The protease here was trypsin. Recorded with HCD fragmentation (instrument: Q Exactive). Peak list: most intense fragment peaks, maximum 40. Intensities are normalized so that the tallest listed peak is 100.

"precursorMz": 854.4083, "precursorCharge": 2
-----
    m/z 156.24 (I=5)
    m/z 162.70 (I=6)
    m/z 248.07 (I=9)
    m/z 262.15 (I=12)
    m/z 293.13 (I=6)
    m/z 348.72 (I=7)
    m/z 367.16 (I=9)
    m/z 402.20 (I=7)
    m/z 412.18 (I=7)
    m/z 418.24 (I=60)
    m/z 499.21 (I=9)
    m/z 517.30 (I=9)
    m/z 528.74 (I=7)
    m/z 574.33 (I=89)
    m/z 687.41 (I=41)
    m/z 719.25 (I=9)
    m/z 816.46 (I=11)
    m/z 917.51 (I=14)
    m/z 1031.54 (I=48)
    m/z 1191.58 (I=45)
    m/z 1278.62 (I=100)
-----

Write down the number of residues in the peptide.
17 residues.

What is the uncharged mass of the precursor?
1706.802 Da, calculated as (m/z − 1.00728) × 2.

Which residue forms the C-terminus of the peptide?
That is arginine (R).

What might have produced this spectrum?
1) GDGSLSC[+57.0215]NTEIGVGVSR | 90%

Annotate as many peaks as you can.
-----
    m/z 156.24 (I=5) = none
    m/z 162.70 (I=6) = none
    m/z 248.07 (I=9) = internal SC[+57.0215]
    m/z 262.15 (I=12) = y2
    m/z 293.13 (I=6) = none
    m/z 348.72 (I=7) = none
    m/z 367.16 (I=9) = none
    m/z 402.20 (I=7) = none
    m/z 412.18 (I=7) = b5-H2O
    m/z 418.24 (I=60) = y4
    m/z 499.21 (I=9) = b6-H2O
    m/z 517.30 (I=9) = y5
    m/z 528.74 (I=7) = none
    m/z 574.33 (I=89) = y6
    m/z 687.41 (I=41) = y7
    m/z 719.25 (I=9) = none
    m/z 816.46 (I=11) = y8
    m/z 917.51 (I=14) = y9
    m/z 1031.54 (I=48) = y10
    m/z 1191.58 (I=45) = y11
    m/z 1278.62 (I=100) = y12
-----